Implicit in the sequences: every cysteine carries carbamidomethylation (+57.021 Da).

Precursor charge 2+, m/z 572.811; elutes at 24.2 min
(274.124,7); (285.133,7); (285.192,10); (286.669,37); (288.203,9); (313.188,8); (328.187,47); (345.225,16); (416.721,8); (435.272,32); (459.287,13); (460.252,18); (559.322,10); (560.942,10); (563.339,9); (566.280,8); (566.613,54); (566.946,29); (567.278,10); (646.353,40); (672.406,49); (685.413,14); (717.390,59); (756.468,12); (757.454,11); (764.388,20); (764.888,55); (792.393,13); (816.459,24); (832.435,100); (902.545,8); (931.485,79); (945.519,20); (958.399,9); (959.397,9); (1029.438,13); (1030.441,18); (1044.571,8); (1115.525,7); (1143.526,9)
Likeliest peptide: GAALCVLDVAR
Confidence in the match: confident
Molecular formula: C48H85N15O15S
Matched intensity: 30%
Bond coverage: 5 of 10
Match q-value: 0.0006
Observed mass: 1143.607 Da
Stretches of unproven order: G1-A3, V6-L7, V9-R11
Marked peaks: a4 = 285.192 | b4 = 313.188 | int VLD = 328.187 | y3 = 345.225 | y7^2 = 416.721 | y4 = 460.252 | y6 = 672.406 | y7 = 832.435 | y8 = 945.519
Probable co-eluting peptide: WGGRENEEAIHFLR/3 at m/z 571.95, with y2 = 288.203 | y3 = 435.272 | y5 = 685.413 | b8 = 958.399 | b9 = 1029.438

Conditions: Source organism: Myxococcus xanthus. Conditions of this sample: material: cells; treatment: biotin 100 µM and cephalexin 35 µg/ml; time: 4 h; medium: 1% CTT liquid medium; extract: streptavidin enrichment of biotinylated proteins, on-bead tryptic digest. The proteins underwent trypsin digestion. Instrument: Orbitrap Exploris 480 (fragmentation by HCD).